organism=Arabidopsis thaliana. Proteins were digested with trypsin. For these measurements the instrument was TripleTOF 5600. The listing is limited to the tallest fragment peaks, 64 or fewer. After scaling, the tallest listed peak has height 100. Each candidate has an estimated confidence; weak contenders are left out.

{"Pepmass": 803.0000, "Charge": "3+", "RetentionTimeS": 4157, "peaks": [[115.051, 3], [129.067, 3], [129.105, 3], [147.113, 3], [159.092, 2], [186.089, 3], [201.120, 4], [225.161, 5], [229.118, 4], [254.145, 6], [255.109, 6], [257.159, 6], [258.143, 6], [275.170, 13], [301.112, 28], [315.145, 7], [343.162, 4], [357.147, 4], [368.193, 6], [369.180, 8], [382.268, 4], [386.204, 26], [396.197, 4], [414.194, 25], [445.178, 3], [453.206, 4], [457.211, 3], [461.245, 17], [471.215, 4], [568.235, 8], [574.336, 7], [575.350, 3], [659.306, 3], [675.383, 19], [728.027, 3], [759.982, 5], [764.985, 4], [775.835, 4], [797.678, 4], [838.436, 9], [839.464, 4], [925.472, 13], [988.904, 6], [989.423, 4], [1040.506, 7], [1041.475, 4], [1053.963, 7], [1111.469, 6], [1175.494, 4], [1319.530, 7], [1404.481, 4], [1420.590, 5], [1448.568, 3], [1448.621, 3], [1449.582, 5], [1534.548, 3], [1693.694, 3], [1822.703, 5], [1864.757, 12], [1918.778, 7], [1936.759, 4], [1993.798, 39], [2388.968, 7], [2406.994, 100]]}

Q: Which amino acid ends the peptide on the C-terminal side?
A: K (lysine).

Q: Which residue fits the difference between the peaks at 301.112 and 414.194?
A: Gap: 113.082 | Match: leucine or isoleucine (L/I) | Residue mass: 113.084

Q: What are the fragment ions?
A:
y1 +K: 147.113
y2 +Q: 275.170
y3 +W: 461.245
y4 +L: 574.336
y5 +T: 675.383
y6 +Y: 838.436
y7 +S: 925.472
y8 +D: 1040.506
y9 +C[Glutathione]: 1448.568
y13: 1822.703
y14 +N: 1936.759
y15 +G: 1993.798
y17^2 +DL: 1111.469
y18^3 +A: 764.985
y19^2 +G: 1175.494
b2 +GG: 115.051
b3 +A: 186.089
b4 +D: 301.112
b5 +L: 414.194
b6 +G: 471.215
y2-H2O: 257.159
y2-NH3: 258.143
y14-H2O: 1918.778
y15-NH3^2: 988.904
b6-H2O: 453.206
b7-NH3: 568.235
a5: 386.204
internal DL-CO: 201.120
internal DL: 229.118
internal WQ: 315.145
immonium W: 159.092
y9 M+1: 1449.582

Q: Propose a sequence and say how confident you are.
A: GGADLGNGDTTC[Glutathione]DSYTLWQK, 90%